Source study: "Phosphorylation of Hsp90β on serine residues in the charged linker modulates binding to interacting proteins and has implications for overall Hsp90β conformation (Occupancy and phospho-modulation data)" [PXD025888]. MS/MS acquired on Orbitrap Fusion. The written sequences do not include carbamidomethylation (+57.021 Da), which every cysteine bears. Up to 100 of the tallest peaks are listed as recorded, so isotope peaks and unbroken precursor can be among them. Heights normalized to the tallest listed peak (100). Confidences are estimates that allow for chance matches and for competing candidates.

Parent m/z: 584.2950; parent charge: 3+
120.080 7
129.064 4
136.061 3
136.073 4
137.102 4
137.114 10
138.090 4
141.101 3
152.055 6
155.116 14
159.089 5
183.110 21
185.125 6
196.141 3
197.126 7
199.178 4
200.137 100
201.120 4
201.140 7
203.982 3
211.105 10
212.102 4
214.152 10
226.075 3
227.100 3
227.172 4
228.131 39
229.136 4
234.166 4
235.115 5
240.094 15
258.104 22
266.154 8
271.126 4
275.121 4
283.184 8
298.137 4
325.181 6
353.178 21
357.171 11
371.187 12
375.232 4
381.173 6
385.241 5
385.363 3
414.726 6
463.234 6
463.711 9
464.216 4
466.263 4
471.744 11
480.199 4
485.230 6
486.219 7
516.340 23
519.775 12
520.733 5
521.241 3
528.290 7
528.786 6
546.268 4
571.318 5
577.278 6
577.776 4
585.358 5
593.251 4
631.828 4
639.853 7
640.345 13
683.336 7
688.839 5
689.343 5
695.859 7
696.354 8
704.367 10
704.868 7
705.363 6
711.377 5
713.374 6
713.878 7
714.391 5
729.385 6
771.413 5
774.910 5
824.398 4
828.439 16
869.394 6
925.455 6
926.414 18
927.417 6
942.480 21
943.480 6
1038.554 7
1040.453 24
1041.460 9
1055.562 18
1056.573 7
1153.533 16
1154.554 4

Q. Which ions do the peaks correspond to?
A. 283.184 y2, 516.340 y4, 683.336 y5, 869.394 y7, 926.414 y8, 463.711 y8^2+, 1040.453 y9, 520.733 y9^2+, 1153.533 y10, 577.278 y10^2+, 546.268 y14^3+, 228.131 b2, 357.171 b3, 485.230 b4, 711.377 b6, 137.114 y1-H2O, 266.154 y2-NH3, 714.391 y6-H3PO4, 771.413 y7-H3PO4, 828.439 y8-H3PO4, 414.726 y8-H3PO4^2+, 942.480 y9-H3PO4, 471.744 y9-H3PO4^2+, 1055.562 y10-H3PO4, 528.290 y10-H3PO4^2+, 688.839 y12-H2O^2+, 713.374 y13-H3PO4^2+, 211.105 b2-NH3, 200.137 a2, 199.178 internal IL-CO, 227.172 internal IL, 234.166 internal PK[Label:13C(6)15N(2)], 240.094 internal EQ-H2O, 258.104 internal EQ, 353.178 internal LEQ-H2O, 371.187 internal LEQ, 201.140 a2 iso1, 229.136 b2 iso1, 464.216 y8^2+ iso1, 521.241 y9^2+ iso1, 528.786 y10-H3PO4^2+ iso1, 577.776 y10^2+ iso1, 689.343 y12-H2O^2+ iso1, 713.878 y13-H3PO4^2+ iso1, 927.417 y8 iso1, 943.480 y9-H3PO4 iso1, 1041.460 y9 iso1, 1056.573 y10-H3PO4 iso1, 1154.554 y10 iso1

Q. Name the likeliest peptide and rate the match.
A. NLEQILNGGES[Phospho]PK[Label:13C(6)15N(2)]QK[Label:13C(6)15N(2)]
Match probability: 0.99